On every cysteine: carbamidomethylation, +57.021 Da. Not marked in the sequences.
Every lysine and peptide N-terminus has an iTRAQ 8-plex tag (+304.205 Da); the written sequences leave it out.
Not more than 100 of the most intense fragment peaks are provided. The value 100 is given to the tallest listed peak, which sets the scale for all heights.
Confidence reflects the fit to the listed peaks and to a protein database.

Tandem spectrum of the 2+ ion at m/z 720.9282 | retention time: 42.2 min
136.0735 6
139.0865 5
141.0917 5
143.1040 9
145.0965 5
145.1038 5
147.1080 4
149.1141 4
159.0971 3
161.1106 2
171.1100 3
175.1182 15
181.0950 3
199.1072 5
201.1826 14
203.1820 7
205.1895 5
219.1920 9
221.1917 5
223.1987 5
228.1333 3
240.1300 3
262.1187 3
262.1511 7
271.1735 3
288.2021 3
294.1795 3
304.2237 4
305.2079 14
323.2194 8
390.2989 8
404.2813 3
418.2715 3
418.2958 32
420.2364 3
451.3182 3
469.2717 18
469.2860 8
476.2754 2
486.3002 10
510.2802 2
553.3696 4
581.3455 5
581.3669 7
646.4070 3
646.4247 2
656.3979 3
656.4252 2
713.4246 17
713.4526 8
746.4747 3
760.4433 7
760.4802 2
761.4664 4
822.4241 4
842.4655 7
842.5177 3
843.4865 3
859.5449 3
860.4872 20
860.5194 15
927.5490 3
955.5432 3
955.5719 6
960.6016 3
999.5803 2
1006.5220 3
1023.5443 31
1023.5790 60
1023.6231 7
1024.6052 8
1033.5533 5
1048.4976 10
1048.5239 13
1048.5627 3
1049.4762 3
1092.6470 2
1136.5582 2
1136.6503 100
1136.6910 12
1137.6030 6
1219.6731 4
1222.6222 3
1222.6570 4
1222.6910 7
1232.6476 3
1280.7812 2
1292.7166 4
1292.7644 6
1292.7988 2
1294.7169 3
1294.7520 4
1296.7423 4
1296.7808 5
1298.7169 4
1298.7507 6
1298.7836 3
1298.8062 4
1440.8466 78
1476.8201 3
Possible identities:
- IYFGGLPTLR (99%)
PTMs: only the fixed ones | Chemical formula: C62[13C]7H109N16[15N]O16 | Theoretical neutral mass: 1439.8443 Da | Precursor error: -1.7 ppm | Intensity explained: 40% | Protein's organism: Felis catus | Neutral mass: 1439.842 Da | Order taken from the database: P7-T8
Fragment matches:
136.0735: immonium Y
175.1182: y1
228.1333: internal GGL
262.1187: internal FGG
271.1735: y2-NH3
288.2021: y2
305.2079: whole tag
390.2989: a1
418.2958: b1
469.2717: y4-NH3
486.3002: y4
553.3696: a2
581.3669: b2
656.3979: y6
713.4246: y7
842.4655: b5
843.4865: y8-NH3
860.4872: y8
927.5490: a6
955.5432: b6
1006.5220: y9-NH3
1023.5790: y9
1440.8466: prec

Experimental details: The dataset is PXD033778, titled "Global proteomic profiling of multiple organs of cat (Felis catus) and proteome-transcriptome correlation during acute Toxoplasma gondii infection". Sample organism: Felis catus. Sample conditions: time: 7 days post-infection. Digested with trypsin. The measurements were made on TripleTOF 5600.